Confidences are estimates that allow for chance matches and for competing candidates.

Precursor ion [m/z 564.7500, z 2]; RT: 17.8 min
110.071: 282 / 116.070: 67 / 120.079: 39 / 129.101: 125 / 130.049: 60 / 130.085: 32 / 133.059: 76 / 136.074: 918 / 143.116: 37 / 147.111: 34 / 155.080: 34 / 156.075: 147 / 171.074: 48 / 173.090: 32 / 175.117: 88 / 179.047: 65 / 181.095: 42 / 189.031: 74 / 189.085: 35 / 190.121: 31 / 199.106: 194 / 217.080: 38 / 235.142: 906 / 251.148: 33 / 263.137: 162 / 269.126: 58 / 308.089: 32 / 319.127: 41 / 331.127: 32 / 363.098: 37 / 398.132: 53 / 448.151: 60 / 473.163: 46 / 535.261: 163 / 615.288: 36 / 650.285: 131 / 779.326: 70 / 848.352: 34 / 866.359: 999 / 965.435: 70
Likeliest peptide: YVSEDC(+57.02)SIR - almost certain, 99%
Mods: carbamidomethylation on C6 | Calculated mass: 1127.4917 Da | Mass error: -5.6 ppm | Explained intensity: 66% | Bond coverage: 6 of 8 | From protein: Tenascin-X (TNXB, P22105) | Taxon: Homo sapiens | Neutral mass: 1127.485 Da | Order not fixed by the main ion series: C6-I8
What each peak is:
175.117	y1
535.261	y4
650.285	y5
779.326	y6
866.359	y7
965.435	y8
263.137	b2
848.352	y7-H2O
235.142	a2
189.085	internal SE-CO
217.080	internal SE
136.074	imm(Y)

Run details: Sample source (organism): Homo sapiens. Conditions of this sample: material: urine; clinical group: healthy; extract: endogenous peptide fraction (ultrafiltrate); fraction: fraction 7-9; method: LC-MS/MS, Q Exactive. Fragmentation method: HCD.